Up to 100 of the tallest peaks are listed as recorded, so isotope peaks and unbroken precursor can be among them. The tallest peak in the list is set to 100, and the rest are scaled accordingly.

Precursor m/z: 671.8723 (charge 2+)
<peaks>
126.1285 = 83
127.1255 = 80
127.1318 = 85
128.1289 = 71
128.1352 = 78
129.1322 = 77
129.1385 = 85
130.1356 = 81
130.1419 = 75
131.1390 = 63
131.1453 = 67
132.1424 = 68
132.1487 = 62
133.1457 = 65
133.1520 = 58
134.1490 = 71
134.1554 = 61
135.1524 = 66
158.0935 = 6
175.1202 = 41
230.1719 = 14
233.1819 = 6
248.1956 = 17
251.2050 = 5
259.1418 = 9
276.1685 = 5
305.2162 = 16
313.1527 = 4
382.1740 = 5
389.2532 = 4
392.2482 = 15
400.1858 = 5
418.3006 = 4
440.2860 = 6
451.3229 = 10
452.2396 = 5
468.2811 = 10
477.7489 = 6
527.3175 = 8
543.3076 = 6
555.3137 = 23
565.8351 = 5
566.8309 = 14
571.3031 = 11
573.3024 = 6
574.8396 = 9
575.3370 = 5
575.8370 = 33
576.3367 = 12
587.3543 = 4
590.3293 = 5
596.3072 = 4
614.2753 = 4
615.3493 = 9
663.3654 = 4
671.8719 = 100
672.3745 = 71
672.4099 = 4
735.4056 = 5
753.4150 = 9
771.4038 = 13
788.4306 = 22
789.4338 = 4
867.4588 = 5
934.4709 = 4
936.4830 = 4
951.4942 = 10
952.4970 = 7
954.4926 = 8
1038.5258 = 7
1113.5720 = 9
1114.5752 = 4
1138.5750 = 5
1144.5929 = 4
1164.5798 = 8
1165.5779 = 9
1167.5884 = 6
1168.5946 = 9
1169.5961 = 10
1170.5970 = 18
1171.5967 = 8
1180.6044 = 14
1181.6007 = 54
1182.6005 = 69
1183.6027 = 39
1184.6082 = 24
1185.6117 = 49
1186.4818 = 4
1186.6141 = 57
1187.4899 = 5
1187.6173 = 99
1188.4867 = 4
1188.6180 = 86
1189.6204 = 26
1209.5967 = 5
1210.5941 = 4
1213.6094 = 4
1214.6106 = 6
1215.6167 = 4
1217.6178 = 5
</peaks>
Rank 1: (tmtpro)-SYPTNSLTR
Chance of being right: 99%
PTMs: a TMTpro tag on the N-terminus
Formula: C52[13C]7H96N14[15N]2O19
Calculated monoisotopic mass: 1341.7213 Da
Intensity explained: 66%
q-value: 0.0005
Protein: Semaphorin-6A (Sema6a, O35464)
Protein's organism: Mus musculus
Neutral mass: 1341.730 Da
Fragment annotation: [(175.12, "y1"), (276.17, "y2"), (389.25, "y3"), (590.33, "y5"), (788.43, "y7"), (951.49, "y8"), (392.25, "b1"), (555.31, "b2"), (753.42, "b4"), (867.46, "b5"), (954.49, "b6"), (158.09, "y1-17"), (259.14, "y2-17"), (573.30, "y5-17"), (771.40, "y7-17"), (934.47, "y8-17"), (735.41, "b4-18"), (936.48, "b6-18"), (527.32, "a2"), (663.37, "prec-17^2"), (671.87, "prec^2"), (313.15, "int PTN"), (400.19, "int PTNS"), (305.22, "tag ion"), (126.13, "reporter"), (127.13, "reporter"), (127.13, "reporter"), (128.13, "reporter"), (128.14, "reporter"), (129.13, "reporter"), (129.14, "reporter"), (130.14, "reporter"), (130.14, "reporter"), (131.14, "reporter"), (131.15, "reporter"), (132.14, "reporter"), (132.15, "reporter"), (133.15, "reporter"), (133.15, "reporter"), (134.15, "reporter"), (134.16, "reporter"), (135.15, "reporter"), (672.37, "prec^2 iso1"), (789.43, "y7 iso1"), (952.50, "y8 iso1")]

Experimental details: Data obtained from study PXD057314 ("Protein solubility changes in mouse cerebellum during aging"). Derived from Mus musculus. Digest: trypsin. The spectra come from Orbitrap Exploris 480, and fragmentation was by HCD.